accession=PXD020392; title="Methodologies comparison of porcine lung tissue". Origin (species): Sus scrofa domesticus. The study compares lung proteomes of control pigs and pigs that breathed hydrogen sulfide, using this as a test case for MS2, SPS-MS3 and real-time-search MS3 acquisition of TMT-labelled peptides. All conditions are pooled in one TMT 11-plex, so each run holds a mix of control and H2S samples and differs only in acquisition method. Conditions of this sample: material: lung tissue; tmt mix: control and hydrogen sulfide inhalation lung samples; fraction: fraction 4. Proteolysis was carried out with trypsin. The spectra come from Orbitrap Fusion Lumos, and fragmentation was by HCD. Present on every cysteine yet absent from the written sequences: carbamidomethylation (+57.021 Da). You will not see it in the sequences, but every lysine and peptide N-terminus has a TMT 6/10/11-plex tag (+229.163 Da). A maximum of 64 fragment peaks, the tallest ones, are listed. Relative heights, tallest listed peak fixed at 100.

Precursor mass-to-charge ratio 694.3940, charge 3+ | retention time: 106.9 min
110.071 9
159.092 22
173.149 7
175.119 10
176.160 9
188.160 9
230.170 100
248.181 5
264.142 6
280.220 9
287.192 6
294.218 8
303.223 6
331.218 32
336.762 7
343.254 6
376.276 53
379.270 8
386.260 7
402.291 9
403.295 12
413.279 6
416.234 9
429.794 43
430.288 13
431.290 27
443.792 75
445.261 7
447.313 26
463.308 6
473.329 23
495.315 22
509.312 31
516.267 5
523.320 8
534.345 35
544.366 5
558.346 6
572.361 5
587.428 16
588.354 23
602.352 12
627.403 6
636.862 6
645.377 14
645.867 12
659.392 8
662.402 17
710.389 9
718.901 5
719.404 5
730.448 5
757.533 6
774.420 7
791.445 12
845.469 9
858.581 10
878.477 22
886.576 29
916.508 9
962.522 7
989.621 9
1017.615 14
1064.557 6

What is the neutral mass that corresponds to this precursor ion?
Computed: 2080.160 Da. Method: (m/z − 1.00728) × 3.

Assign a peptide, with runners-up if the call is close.
KLGEMWSEQSAK [99%]

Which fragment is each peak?
ion	m/z
y1+	376.28
y2+	447.31
y3+	534.35
y4+	662.40
y5+	791.45
y6+	878.48
y7+	1064.56
b1+	587.43
b1++	294.22
b3+	757.53
b3++	379.27
b4+	886.58
b4++	443.79
b5+	1017.62
b5++	509.31
b6++	602.35
b7++	645.87
b8++	710.39
b9++	774.42
y2-NH3+	430.29
y4-NH3+	645.38
b7-H2O++	636.86
a4+	858.58
a5+	989.62
immonium W	159.09
whole tag	230.17

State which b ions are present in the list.
b1, b3, b4, b5, b6, b7, b8 and b9.

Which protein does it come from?
High mobility group protein B2 (HMGB2, P17741), residues 128 to 139 (not unique: other genes encoding it, 1).